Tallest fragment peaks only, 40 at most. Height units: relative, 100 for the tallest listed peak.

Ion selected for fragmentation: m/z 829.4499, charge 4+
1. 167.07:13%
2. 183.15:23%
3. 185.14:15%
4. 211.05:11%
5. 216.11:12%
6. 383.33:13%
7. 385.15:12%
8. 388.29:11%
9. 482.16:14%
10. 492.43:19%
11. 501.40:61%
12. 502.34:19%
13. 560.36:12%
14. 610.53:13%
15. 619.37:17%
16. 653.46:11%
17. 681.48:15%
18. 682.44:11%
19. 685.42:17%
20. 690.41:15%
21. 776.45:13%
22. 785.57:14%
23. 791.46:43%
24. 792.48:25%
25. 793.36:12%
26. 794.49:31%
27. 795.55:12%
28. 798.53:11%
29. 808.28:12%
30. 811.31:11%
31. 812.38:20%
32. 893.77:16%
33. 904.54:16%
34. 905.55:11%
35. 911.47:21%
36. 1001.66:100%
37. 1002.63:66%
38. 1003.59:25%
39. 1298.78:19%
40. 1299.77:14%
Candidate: LTKPAVAIVSVSQGESQSFSPSIPLTAC(+57.02)AAVAK [90%]
Mods: carbamidomethylation on C28
Formula: C146H244N38O47S
Mass error: +3.4 ppm
Backbone bonds with an ion: 11 of 32
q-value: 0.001
From protein: Aldehyde dehydrogenase domain-containing protein (Tb08.6H23.40, Q57U66)
Position in protein: 345-377
Precursor neutral mass: 3313.770 Da
Order not shown by the fragments: L1-V6, S10-S20, P21-I23, C28-A29, A30-K33
Ions assigned:
y(4) 388.29
y(6) +C(+57.02)A 619.37
y(7) +A 690.41
y(8) +T 791.46
y(9) +L 904.54
y(10) +P 1001.66
y(10)^2 501.40
y(13) +PSI 1298.78
b(6) 610.53
b(7) +A 681.48
b(8) +I 794.49
b(9) +V 893.77
a(7) 653.46
y(8) 13C 792.48
b(8) 13C 795.55
y(9) 13C 905.55
y(10) 13C 1002.63
y(13) 13C 1299.77

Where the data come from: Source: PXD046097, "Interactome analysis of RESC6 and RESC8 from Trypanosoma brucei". Sample species: Trypanosoma brucei. The sample: strain: procyclic form 29-13; material: mitochondrial extract; extract: streptavidin pulldown of biotinylated proteins; genotype: RESC6-TurboID, RESC14 RNAi. Cleavage enzyme: trypsin. Spectra were recorded on Orbitrap Fusion Lumos using HCD fragmentation. MS2 resolution: low (0.5 m/z tolerance).